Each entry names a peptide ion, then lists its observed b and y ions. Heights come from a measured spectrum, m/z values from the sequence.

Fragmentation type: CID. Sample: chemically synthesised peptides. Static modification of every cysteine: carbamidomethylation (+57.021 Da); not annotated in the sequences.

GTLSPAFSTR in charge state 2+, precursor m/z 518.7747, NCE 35
159.0764	2 b2
175.1190	2 y1
272.1605	2 b3
276.1666	2 y2
339.6821	13 y6 2+
359.1925	43 b4
363.1987	8 y3
383.1981	11 y7 2+
439.7402	21 y8 2+
456.2453	2 b5
490.2640	1 y9 2+
510.2671	91 y4
527.2824	1 b6
581.3042	2 y5
674.3508	5 b7
678.3569	100 y6
761.3828	2 b8
765.3890	33 y7
862.4305	1 b9
878.4730	7 y8

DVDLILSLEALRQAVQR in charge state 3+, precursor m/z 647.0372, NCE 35
215.1026	4 b2
237.1452	1 y4 2+
301.1745	1 y5 2+
303.1775	1 y2
330.1296	6 b3
379.2250	1 y6 2+
402.2459	1 y3
435.7670	1 y7 2+
443.2137	5 b4
471.2856	1 y8 2+
473.2831	1 y4
535.8069	3 y9 2+
556.2977	6 b5
592.3489	4 y10 2+
601.3416	2 y5
635.8649	8 y11 2+
669.3818	3 b6
669.8850	3 b12 2+
692.4070	19 y12 2+
733.9143	1 b13 2+
748.9490	14 y13 2+
756.4138	1 b7
757.4427	1 y6
769.4329	1 b14 2+
805.4910	11 y14 2+
818.9670	1 b15 2+
863.0045	100 y15 2+
869.4979	1 b8
870.5268	1 y7
882.9963	1 b16 2+
912.5387	1 y16 2+
941.5639	1 y8
998.5405	1 b9
1069.5775	1 b10
1070.6066	1 y9
1182.6616	1 b11
1183.6906	1 y10
1338.7627	1 b12

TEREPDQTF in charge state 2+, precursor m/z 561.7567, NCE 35
166.0863	6 y1
231.0975	6 b2
267.1339	34 y2
307.1506	1 b5 2+
364.6641	2 b6 2+
387.1987	9 b3
395.1925	5 y3
428.6934	7 b7 2+
479.2173	100 b8 2+
510.2195	3 y4
511.2329	4 y8 2+
516.2413	23 b4
607.2722	14 y5
613.2940	3 b5
728.3210	16 b6
736.3148	5 y6
856.3795	60 b7
892.4159	13 y7
957.4272	14 b8
1021.4585	1 y8

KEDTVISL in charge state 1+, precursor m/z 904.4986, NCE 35
258.1448	2 b2
332.2180	1 y3
373.1718	9 b3
431.2864	1 y4
474.2195	3 b4
532.3341	1 y5
573.2878	41 b5
647.3610	1 y6
686.3719	100 b6
773.4039	49 b7
776.4036	2 y7

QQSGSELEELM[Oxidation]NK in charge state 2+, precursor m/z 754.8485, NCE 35
257.1244	6 b2
261.1557	13 y2
344.1565	7 b3
390.1838	3 y6 2+
401.1779	1 b4
408.1911	48 y3
488.2100	2 b5
511.2472	1 y8 2+
521.2752	55 y4
583.2739	11 y10 2+
626.7899	33 y11 2+
650.3178	91 y5
690.8192	6 y12 2+
730.3366	5 b7
779.3604	100 y6
859.3792	5 b8
892.4445	82 y7
988.4218	5 b9
1021.4871	39 y8
1101.5059	6 b10
1108.5190	15 y9
1165.5405	21 y10
1248.5413	5 b11
1252.5725	44 y11
1362.5842	4 b12
1380.6311	1 y12

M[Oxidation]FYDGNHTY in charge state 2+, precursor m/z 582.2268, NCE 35
182.0812	3 y1
283.1288	5 y2
295.1111	30 b2
296.1297	3 y5 2+
420.1878	5 y3
435.1748	2 y7 2+
441.1660	3 b7 2+
458.1744	26 b3
491.6898	100 b8 2+
508.7090	1 y8 2+
534.2307	2 y4
573.2014	57 b4
591.2521	15 y5
630.2228	1 b5
706.2791	43 y6
744.2657	2 b6
869.3424	66 y7
881.3246	6 b7
982.3723	4 b8
1016.4108	5 y8

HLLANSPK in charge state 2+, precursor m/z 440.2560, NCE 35
147.1128	1 y1
218.1394	1 b4 2+
223.1239	26 y4 2+
244.1656	6 y2
251.1503	55 b2
275.1608	1 b5 2+
315.1845	1 y6 2+
318.6768	1 b6 2+
331.1976	2 y3
364.2343	5 b3
367.2032	1 b7 2+
371.7265	1 y7 2+
445.2405	1 y4
516.2776	16 y5
549.3143	2 b5
629.3617	100 y6
636.3464	7 b6
733.3992	1 b7
742.4457	27 y7

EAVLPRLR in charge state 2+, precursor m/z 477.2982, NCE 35
175.1190	14 y1
201.0870	18 b2
271.1821	15 y4 2+
288.2030	5 y2
300.1554	18 b3
327.7241	19 y5 2+
377.2583	14 y6 2+
390.2423	1 b7 2+
412.7769	100 y7 2+
413.2395	100 b4
444.3041	5 y3
510.2922	1 b5
541.3569	48 y4
654.4410	12 y5
666.3933	7 b6
753.5094	11 y6
779.4774	16 b7
824.5465	3 y7